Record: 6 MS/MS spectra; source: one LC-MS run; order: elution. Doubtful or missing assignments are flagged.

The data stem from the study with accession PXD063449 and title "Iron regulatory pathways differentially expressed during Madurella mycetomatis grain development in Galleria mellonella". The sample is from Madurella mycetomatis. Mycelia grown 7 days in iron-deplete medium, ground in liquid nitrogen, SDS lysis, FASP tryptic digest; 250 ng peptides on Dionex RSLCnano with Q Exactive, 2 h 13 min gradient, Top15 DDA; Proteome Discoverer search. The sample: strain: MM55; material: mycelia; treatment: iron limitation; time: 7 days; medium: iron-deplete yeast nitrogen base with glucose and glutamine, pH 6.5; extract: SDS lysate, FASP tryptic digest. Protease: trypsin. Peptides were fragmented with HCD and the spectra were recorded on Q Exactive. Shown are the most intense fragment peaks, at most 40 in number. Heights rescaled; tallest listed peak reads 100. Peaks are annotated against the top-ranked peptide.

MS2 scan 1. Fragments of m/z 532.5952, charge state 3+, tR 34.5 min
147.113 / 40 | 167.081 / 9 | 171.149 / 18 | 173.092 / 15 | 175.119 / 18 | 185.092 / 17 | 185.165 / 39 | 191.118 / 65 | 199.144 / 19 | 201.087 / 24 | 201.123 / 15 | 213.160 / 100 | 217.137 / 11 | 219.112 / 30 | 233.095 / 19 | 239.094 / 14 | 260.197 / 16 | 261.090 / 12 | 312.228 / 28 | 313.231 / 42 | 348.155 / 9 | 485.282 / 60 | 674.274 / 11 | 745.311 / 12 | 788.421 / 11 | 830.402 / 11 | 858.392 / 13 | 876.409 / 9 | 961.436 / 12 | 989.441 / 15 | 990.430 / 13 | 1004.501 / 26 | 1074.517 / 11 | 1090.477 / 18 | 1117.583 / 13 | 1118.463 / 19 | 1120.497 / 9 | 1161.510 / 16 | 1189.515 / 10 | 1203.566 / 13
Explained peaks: 147.113 [y1 +K], 260.197 [y2 +L], 788.421 [y7], 1004.501 [y9 +TD], 1117.583 [y10 +I], 219.112 [b2 +FA], 348.155 [b3 +E], 191.118 [a2]
Top hit: FAEMITDRDEGALK 0.99
Source protein: Nucleosome assembly protein 1 (MMYC01_200720, A0A175WFQ0); Species: Madurella mycetomatis

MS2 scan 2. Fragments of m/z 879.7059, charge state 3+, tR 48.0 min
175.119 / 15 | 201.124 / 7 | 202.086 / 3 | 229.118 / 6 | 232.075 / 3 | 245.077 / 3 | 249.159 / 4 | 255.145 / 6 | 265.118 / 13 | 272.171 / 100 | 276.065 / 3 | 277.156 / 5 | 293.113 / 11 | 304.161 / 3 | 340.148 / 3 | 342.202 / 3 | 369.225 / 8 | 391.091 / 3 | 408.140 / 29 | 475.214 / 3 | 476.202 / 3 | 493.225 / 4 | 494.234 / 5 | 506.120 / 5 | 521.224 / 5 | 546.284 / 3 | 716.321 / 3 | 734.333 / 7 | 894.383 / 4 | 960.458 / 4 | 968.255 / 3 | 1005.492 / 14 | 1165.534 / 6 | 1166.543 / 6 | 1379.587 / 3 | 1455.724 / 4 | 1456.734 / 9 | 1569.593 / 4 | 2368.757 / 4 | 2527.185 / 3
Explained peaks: 175.119 [y1 +R], 272.171 [y2 +P], 1005.492 [y8], 1165.534 [y9 +C[Carbamidomethyl]], 293.113 [b2 +YE], 408.140 [b3 +D], 521.224 [b4 +I], 255.145 [y2-NH3], 265.118 [a2], 201.124 [internal DI-CO], 229.118 [internal DI], 232.075 [internal AC[Carbamidomethyl]], 245.077 [internal ED], 249.159 [internal LY-CO], 276.065 [internal C[Carbamidomethyl]D], 277.156 [internal LY], 342.202 [internal DIL], 391.091 [internal C[Carbamidomethyl]DD], 506.120 [internal C[Carbamidomethyl]DDD], 734.333 [internal PEYTKD], 1166.543 [y9+i]
Top hit: YEDILYAC[Carbamidomethyl]DDDVC[Carbamidomethyl]PEYTKDPR 0.90
Source protein: Bile salt-activated lipase (MMYC01_203870, A0A175W766); Species: Madurella mycetomatis

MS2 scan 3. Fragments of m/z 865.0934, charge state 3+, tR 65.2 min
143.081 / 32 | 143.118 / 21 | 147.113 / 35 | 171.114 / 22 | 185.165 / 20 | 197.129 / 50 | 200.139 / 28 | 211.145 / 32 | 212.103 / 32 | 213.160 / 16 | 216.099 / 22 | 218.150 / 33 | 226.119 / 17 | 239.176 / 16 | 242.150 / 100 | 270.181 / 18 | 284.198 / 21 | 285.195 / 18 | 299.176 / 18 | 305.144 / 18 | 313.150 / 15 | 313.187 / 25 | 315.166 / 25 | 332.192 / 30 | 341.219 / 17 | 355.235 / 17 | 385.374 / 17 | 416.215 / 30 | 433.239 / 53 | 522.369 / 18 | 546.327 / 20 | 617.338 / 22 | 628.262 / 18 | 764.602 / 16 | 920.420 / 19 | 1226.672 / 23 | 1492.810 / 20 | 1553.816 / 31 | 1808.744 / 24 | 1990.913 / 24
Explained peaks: 147.113 [y1 +K], 218.150 [y2 +A], 332.192 [y3 +N], 433.239 [y4 +T], 546.327 [y5 +I], 920.420 [y16^2], 143.081 [b2 +AA], 242.150 [b3 +V], 355.235 [b4 +L], 200.139 [y2-H2O], 315.166 [y3-NH3], 416.215 [y4-NH3], 270.181 [internal VLG], 284.198 [internal AVL], 341.219 [internal AVLG]
Top hit: AAVLGLIDMETDERDNAMTITNAK at M+1 0.90
Source protein: eIF-2-alpha kinase activator GCN1 (MMYC01_202657, A0A175WD14); Species: Madurella mycetomatis

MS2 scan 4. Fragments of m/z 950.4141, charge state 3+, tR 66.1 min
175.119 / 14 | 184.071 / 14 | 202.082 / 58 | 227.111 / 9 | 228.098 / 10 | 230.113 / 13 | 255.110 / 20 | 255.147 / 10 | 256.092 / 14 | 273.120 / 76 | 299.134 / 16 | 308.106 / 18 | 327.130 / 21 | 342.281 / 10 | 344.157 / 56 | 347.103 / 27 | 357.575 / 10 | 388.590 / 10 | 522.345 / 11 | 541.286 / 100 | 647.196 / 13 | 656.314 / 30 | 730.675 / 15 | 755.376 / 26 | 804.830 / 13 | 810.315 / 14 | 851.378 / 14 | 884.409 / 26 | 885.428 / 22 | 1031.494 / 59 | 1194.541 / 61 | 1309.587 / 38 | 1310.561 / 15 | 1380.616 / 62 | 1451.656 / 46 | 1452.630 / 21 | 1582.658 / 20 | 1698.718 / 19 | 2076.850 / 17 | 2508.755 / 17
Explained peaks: 175.119 [y1 +R], 541.286 [y5], 656.314 [y6 +D], 755.376 [y7 +V], 884.409 [y8 +E], 1031.494 [y9 +F], 1194.541 [y10 +Y], 1309.587 [y11 +D], 1380.616 [y12 +A], 1451.656 [y13 +A], 202.082 [b2 +NS], 273.120 [b3 +A], 344.157 [b4 +A], 184.071 [b2-H2O], 255.110 [b3-H2O], 256.092 [b3-NH3], 327.130 [b4-NH3], 2076.850 [b19-NH3], 230.113 [internal TQ], 308.106 [internal FC[Carbamidomethyl]], 347.103 [internal C[Carbamidomethyl]AD]
Top hit: NSAAISTQFC[Carbamidomethyl]ADMAADYFEVDTGHAR at M+1 0.98
Source protein: G domain-containing protein (MMYC01_201089, A0A175WGE2); Species: Madurella mycetomatis

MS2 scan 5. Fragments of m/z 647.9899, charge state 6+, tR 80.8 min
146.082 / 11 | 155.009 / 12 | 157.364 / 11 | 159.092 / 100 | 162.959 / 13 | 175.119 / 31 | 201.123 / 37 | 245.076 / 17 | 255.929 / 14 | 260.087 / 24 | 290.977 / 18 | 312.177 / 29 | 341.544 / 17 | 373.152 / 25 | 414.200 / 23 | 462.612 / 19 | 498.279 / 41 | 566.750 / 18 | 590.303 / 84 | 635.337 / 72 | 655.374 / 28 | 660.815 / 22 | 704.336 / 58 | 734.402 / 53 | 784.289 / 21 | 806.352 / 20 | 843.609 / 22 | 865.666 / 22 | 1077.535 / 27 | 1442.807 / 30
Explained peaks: 175.119 [y1 +R], 312.177 [y2 +H], 498.279 [y4 +SV], 635.337 [y5 +H], 734.402 [y6 +V], 1077.535 [y9 +DEV], 660.815 [y12^2 +GDA], 704.336 [y13^2 +S], 414.200 [b4], 655.374 [b6 +KL], 201.123 [internal LS], 245.076 [internal DE], 260.087 [internal SGD], 373.152 [internal WAD], 159.092 [Imm-W]
Top hit: LGQDKLGIDLDKYADETWADLLSGDADEVVHSVHR at M+2 0.90
Source protein: Oxidoreductase DltE (MMYC01_208443, A0A175VZB4); Species: Madurella mycetomatis

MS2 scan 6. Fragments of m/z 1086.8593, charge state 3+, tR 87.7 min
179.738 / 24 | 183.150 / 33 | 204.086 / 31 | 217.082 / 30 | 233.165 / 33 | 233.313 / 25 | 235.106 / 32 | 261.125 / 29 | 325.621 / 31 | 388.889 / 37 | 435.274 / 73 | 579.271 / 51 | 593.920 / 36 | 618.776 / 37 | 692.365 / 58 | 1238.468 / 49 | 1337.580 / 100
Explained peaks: 435.274 [y3 +FLR], 692.365 [y6 +AAD], 1337.580 [y13]
Top hit: VFLEDKETDGIIM[Oxidation]IGEIGGSAEEDAADFLR at M+2 0.60; or none of these 0.40